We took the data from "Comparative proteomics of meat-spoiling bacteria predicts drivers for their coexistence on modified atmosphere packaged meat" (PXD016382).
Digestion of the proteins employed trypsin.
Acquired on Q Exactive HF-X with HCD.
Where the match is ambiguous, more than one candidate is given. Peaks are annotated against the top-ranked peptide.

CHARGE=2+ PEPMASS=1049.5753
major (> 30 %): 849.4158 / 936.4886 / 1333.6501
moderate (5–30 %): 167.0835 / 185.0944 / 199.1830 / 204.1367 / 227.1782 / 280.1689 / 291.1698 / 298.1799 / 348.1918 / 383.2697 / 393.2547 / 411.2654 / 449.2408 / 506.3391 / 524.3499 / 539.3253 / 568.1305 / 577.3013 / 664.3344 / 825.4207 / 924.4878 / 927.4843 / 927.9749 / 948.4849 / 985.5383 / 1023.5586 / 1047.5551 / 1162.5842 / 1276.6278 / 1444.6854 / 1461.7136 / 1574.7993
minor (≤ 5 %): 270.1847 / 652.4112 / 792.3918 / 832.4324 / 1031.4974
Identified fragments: 167.0835 int PS-H2O, 185.0944 int PS, 199.1830 a2+, 204.1367 y2+, 227.1782 b2+, 280.1689 int IPS-H2O, 291.1698 y3+, 298.1799 int IPS, 348.1918 y4+, 383.2697 a4+, 393.2547 b4-H2O+, 411.2654 b4+, 449.2408 y5+, 506.3391 b5-H2O+, 524.3499 b5+, 539.3253 int PSILQ, 577.3013 y6+, 664.3344 y7+, 792.3918 y8+, 849.4158 y9+, 927.4843 y19-H2O++, 927.9749 y19-NH3++, 936.4886 y19++, 948.4849 y10+, 1047.5551 y11+, 1162.5842 y12+, 1276.6278 y13+, 1333.6501 y14+, 1444.6854 y15-NH3+, 1461.7136 y15+, 1574.7993 y16+
Leading candidate: LIPSILQGNDVVGQSQTGSGK
Estimated probability: 0.99
Molecular formula: C89H152N26O32
Precursor mass error: +14.0 ppm
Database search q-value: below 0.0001
From protein: DEAD-box ATP-dependent RNA helicase CshB (cshB, A0AB35FYJ9)
Order not shown by the fragments: P3-S4, G20-K21